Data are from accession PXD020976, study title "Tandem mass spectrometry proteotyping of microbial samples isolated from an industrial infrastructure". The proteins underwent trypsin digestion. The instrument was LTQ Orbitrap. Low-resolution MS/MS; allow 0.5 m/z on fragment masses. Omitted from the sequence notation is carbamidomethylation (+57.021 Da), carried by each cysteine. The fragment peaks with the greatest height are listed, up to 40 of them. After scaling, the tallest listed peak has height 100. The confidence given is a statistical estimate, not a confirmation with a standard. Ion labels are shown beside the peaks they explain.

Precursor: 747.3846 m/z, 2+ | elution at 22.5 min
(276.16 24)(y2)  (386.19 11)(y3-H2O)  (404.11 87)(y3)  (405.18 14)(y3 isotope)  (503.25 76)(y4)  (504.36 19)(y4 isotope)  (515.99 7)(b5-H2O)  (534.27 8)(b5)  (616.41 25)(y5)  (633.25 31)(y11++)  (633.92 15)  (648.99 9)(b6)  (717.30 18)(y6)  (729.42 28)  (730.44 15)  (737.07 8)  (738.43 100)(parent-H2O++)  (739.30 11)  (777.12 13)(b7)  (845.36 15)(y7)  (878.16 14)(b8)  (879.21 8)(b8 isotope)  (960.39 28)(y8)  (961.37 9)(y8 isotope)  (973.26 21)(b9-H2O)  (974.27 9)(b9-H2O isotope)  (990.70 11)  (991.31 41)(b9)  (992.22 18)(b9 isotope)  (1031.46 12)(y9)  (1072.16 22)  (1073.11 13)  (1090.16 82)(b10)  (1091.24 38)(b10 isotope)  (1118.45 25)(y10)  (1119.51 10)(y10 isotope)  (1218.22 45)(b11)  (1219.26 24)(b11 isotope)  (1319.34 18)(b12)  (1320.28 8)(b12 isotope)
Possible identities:
1. DLFSADQTLVQTR 0.99
Modified residues: none; Calculated mass: 1492.7522 Da; Error: +1.7 ppm; Order not fixed by the main ion series: D1-L2